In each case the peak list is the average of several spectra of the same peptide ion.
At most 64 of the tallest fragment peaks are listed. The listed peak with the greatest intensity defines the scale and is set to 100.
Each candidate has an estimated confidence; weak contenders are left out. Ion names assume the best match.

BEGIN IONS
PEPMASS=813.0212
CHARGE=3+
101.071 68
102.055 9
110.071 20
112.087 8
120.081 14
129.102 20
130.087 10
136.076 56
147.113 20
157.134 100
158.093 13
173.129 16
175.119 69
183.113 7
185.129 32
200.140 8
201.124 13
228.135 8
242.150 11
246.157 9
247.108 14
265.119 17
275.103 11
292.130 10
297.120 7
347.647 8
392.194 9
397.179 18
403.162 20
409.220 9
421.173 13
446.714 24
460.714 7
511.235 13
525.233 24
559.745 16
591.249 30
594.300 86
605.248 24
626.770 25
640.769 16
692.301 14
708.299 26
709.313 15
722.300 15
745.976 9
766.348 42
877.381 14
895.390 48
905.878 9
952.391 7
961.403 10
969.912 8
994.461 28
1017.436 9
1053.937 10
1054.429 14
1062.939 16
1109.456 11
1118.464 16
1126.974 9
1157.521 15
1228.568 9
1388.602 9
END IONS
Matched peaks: y1 +R = 175.119, y2 +A = 246.157, y3 +Y = 409.220, y5 +GQ = 594.300, y7 +GD = 766.348, y8 +E = 895.390, y9 +V = 994.461, y10 +Y = 1157.521, y11 +A = 1228.568, y12 +C(cam) = 1388.602, y16++ = 905.878, y17++ +Q = 969.912, y19++ +GE = 1062.939, y20++ +Q = 1126.974, b2 +AL = 185.129, y1-NH3 = 158.093, y3-NH3 = 392.194, y6-NH3 = 692.301, y17-NH3++ = 961.403, y19-H2O++ = 1053.937, y19-NH3++ = 1054.429, y20-NH3++ = 1118.464, a2 = 157.134, LQ internal = 242.150, QY internal = 292.130, imm Q = 101.071, imm E = 102.055, imm R-NH3 = 112.087, imm Y = 136.076
Hits: {"ALQGEQGVVEC(cam)AYVEGDGQYAR with a potassium ion in place of a proton (+37.956 Da) (unlocalised)": "confident, 99%"}
Protein match: Malate dehydrogenase (mdh, P61889)

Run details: The sample under study is from Escherichia coli. The peptide ions were fragmented by HCD.